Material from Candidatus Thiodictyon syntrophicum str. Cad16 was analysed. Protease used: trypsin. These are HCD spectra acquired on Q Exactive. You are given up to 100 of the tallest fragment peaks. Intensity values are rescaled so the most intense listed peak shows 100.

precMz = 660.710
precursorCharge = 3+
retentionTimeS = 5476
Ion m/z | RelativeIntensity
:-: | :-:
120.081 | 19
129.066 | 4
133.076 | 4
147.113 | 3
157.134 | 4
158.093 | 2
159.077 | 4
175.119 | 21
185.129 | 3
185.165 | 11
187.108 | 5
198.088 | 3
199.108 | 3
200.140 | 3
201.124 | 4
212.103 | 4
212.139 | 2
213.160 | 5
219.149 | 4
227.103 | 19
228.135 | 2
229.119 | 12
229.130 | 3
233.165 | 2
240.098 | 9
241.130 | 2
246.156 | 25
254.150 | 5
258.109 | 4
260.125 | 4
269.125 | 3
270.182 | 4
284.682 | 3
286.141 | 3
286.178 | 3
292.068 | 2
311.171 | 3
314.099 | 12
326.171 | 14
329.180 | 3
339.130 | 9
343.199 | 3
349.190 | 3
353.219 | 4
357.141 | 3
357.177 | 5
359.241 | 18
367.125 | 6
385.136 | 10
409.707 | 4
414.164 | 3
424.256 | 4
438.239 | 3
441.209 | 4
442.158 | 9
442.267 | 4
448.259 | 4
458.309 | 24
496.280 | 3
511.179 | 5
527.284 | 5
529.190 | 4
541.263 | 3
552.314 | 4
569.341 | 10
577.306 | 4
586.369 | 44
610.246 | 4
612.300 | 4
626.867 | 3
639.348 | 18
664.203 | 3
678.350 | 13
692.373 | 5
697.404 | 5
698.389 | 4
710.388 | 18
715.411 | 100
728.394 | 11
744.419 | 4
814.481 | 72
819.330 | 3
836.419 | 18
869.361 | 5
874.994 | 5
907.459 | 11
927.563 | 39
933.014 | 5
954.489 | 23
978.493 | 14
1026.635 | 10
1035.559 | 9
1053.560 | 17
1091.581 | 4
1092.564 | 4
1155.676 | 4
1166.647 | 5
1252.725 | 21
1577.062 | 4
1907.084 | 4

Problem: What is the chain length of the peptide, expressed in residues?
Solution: The peptide has 20 residues.

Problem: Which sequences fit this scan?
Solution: VGLTAGASAPEVLVEQVIAR, secure

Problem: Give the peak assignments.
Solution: 175.119 = y1 +R, 246.156 = y2 +A, 359.241 = y3 +I, 458.309 = y4 +V, 586.369 = y5 +Q, 715.411 = y6 +E, 814.481 = y7 +V, 927.563 = y8 +L, 1026.635 = y9 +V, 1155.676 = y10 +E, 1252.725 = y11 +P, 626.867 = y11^2, 270.182 = b3 +VGL, 442.267 = b5 +TA, 728.394 = b9, 954.489 = b11 +PE, 1053.560 = b12 +V, 1166.647 = b13 +L, 158.093 = y1-NH3, 229.130 = y2-NH3, 569.341 = y5-NH3, 697.404 = y6-H2O, 698.389 = y6-NH3, 353.219 = b4-H2O, 424.256 = b5-H2O, 552.314 = b7-H2O, 639.348 = b8-H2O, 710.388 = b9-H2O, 1035.559 = b12-H2O, 129.066 = int. AG, 157.134 = int. IA-CO, 159.077 = int. AS, 185.129 = int. IA, 185.165 = int. VL-CO, 199.108 = int. PE-CO, 200.140 = int. QV-CO, 201.124 = int. EV-CO, 213.160 = int. VL, 227.103 = int. PE, 228.135 = int. QV, 229.119 = int. EV, 240.098 = int. EQ-H2O, 258.109 = int. EQ, 286.178 = int. LTA, 326.171 = int. PEV, 343.199 = int. GLTA, 357.177 = int. VEQ

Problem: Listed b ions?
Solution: b3, b5, b9, b11, b12 and b13.

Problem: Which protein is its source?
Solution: 4-hydroxy-3-methylbut-2-enyl diphosphate reductase (ispH, A0A2K8U3C3), residues 262 to 281.

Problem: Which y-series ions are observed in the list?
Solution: y1, y2, y3, y4, y5, y6, y7, y8, y9, y10 and y11.

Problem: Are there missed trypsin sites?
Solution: None.